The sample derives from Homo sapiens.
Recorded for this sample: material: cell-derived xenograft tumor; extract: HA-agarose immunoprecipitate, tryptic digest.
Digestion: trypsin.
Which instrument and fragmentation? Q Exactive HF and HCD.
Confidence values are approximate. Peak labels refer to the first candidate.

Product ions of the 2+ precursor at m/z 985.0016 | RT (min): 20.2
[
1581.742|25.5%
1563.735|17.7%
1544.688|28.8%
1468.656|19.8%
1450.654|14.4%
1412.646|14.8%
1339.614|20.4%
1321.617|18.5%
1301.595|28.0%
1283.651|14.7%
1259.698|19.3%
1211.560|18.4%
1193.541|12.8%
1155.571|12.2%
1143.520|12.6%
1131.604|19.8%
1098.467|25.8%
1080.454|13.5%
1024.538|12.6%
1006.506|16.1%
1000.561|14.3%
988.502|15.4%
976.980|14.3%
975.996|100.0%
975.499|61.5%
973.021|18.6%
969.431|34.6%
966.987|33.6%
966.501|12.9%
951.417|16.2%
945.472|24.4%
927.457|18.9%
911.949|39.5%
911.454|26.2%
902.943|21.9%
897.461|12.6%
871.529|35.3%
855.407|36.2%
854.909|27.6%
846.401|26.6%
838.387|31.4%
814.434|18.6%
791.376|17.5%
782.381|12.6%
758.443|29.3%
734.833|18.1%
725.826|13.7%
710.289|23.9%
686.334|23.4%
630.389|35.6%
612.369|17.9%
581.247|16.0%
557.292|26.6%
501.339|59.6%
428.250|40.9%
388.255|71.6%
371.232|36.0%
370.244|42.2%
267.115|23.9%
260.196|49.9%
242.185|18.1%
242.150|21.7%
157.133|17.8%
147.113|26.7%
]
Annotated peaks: y1 +K = 147.113; y2 +L = 260.196; y3 +Q = 388.255; y4 +I = 501.339; y5 +E = 630.389; y6 +Q = 758.443; y7 +L = 871.529; y8 +E = 1000.561; y9 +M = 1131.604; y10 +K = 1259.698; b4 = 428.250; b5 +E = 557.292; b6 +E(al) = 710.289; b7 +K = 838.387; b8 +M = 969.431; b9 +E = 1098.467; b10 +L = 1211.560; b11 +Q = 1339.614; b12 +E = 1468.656; b12²⁺ = 734.833; b13 +I = 1581.742; b13²⁺ = 791.376; b14²⁺ +Q = 855.407; b15²⁺ +L = 911.949; y2-H2O = 242.185; y3-H2O = 370.244; y3-NH3 = 371.232; y5-H2O = 612.369; b8-H2O = 951.417; b9-H2O = 1080.454; b10-H2O = 1193.541; b11-H2O = 1321.617; b12-H2O = 1450.654; b12-H2O²⁺ = 725.826; b13-H2O = 1563.735; b13-H2O²⁺ = 782.381; b14-H2O²⁺ = 846.401; b15-H2O²⁺ = 902.943; a2 = 157.133; p-H2O²⁺ = 975.996; internal LQ = 242.150
Proposed peptide: ALKDEEKMELQEIQLK, carrying an aluminium ion in place of three protons (+23.958 Da) at an undetermined site
Match confidence: 0.90
Protein match: Tropomyosin alpha-3 chain (TPM3, P06753); Taxon: Homo sapiens